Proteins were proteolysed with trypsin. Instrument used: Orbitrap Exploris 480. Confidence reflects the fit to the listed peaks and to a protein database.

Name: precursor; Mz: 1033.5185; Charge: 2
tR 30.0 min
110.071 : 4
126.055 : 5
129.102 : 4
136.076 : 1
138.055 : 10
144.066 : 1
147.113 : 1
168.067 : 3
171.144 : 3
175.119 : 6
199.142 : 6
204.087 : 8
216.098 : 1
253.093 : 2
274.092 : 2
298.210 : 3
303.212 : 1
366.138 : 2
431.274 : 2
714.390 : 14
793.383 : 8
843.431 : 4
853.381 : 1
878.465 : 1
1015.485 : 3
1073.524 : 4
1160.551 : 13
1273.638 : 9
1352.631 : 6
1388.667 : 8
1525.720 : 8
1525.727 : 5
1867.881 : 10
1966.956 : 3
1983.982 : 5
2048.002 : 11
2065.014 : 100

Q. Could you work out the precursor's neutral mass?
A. First m/z − 1.00728, then × 2: 2065.022 Da.

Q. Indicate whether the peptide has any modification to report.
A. Modifications to report: none.

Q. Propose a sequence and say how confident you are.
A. VVVAGDHDISTEEPGEQKR
Chance of being right: 99%

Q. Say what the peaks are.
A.
immonium H	110.071
y1	175.119
b2	199.142
b3	298.210
y2	303.212
y3	431.274
y6	714.390
b8	793.383
y7	843.431
y9	1073.524
y10	1160.551
y11	1273.638
b13	1352.631
y12	1388.667
y13	1525.727
y17	1867.881
y18	1966.956

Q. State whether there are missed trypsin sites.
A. Uncut after K18; total 1.

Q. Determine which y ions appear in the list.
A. y1, y2, y3, y6, y7, y9, y10, y11, y12, y13, y17 and y18.

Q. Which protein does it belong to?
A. Ovochymase-2 (EOD39_0509, A0A444U0Y8, Acipenser ruthenus), residues 487 to 505.

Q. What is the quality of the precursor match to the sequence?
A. Compared with the calculated m/z (1033.5111), the error amounts to +7.2 ppm.